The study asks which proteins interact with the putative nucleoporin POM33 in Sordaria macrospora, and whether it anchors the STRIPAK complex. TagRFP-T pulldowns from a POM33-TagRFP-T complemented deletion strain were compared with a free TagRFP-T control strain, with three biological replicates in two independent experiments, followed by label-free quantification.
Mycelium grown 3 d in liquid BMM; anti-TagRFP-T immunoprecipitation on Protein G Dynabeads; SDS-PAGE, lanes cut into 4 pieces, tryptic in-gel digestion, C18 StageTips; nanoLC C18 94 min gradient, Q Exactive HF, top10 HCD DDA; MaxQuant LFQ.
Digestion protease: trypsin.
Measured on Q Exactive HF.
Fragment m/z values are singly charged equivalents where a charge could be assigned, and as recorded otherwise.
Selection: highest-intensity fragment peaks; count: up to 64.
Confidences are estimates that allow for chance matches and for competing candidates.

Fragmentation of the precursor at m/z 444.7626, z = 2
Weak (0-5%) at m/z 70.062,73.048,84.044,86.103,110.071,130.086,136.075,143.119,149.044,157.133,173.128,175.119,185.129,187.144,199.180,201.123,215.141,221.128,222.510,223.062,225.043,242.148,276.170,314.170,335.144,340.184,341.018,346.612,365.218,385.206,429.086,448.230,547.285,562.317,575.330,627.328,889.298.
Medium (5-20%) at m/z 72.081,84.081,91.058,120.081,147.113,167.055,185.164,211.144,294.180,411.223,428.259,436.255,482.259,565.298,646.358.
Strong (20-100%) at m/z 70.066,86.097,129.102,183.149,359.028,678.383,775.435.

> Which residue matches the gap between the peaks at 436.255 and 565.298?
The gap equals 129.043 and corresponds to glutamate (E), which has a residue mass of 129.043.

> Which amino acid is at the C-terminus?
Lysine [K].

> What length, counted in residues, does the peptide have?
8 amino acid residues.

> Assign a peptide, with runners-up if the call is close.
LPLEAAFK [99%]

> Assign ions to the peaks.
mz,ion
70.07,immonium P
84.04,immonium E-18
84.08,immonium K-17
86.10,immonium L/I
120.08,immonium F
129.10,y1-18
130.09,y1-17
147.11,y1
183.15,a2
211.14,b2
276.17,y2-18
294.18,y2
314.17,int LEA
340.18,int PLE
365.22,y3
385.21,int LEAA
411.22,int PLEA
436.26,y4
482.26,int PLEAA
547.29,y5-18
565.30,y5
678.38,y6
775.44,y7

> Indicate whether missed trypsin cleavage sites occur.
Missed cleavages: none.

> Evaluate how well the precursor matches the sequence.
From the calculated m/z, 444.7631, an error of -1.1 ppm follows.

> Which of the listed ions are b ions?
b2.